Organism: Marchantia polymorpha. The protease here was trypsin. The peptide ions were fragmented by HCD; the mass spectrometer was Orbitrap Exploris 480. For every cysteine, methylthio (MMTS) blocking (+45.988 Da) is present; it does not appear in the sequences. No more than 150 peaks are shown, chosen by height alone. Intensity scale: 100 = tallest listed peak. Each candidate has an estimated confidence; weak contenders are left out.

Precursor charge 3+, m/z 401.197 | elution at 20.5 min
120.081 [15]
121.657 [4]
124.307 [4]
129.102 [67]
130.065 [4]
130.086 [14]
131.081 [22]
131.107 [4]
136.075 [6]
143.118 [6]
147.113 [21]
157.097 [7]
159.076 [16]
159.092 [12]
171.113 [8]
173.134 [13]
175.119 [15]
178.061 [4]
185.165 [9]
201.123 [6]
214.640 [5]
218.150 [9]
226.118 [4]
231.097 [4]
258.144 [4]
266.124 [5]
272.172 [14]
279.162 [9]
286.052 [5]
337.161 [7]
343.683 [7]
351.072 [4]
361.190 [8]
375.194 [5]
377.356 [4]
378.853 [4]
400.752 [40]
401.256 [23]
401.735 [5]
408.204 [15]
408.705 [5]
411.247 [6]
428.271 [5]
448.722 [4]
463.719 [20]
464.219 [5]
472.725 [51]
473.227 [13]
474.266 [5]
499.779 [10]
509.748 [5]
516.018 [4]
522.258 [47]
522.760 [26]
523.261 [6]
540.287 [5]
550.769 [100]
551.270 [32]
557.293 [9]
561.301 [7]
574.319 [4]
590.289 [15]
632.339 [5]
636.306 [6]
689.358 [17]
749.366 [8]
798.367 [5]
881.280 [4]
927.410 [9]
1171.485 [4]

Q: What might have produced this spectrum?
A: TGVEEEERPR (confidence 99%)

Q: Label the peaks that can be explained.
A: int GV-CO at 129.10; a2 at 131.08; int GV at 157.10; b2 at 159.08; y1 at 175.12; y3²⁺ at 214.64; b3 at 258.14; y2 at 272.17; y4²⁺ at 279.16; y5²⁺ at 343.68; y6²⁺ at 408.20; y6²⁺ M+1 at 408.71; y3-NH3 at 411.25; y3 at 428.27; y7-H2O²⁺ at 463.72; y7-H2O²⁺ M+1 at 464.22; y7²⁺ at 472.73; y7²⁺ M+1 at 473.23; y8²⁺ at 522.26; y8²⁺ M+1 at 522.76; y8²⁺ M+2 at 523.26; y4-NH3 at 540.29; y9²⁺ at 550.77; y9²⁺ M+1 at 551.27; y6-NH3 at 798.37; y7-NH3 at 927.41

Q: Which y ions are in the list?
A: y1, y2, y3, y4, y5, y6, y7, y8 and y9.

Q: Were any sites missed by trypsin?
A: No missed cleavages.

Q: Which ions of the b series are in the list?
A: b2 and b3.

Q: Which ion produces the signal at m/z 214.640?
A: The identity of the m/z 214.640 peak is y3²⁺: the last 3 residues (RPR), charge 2+.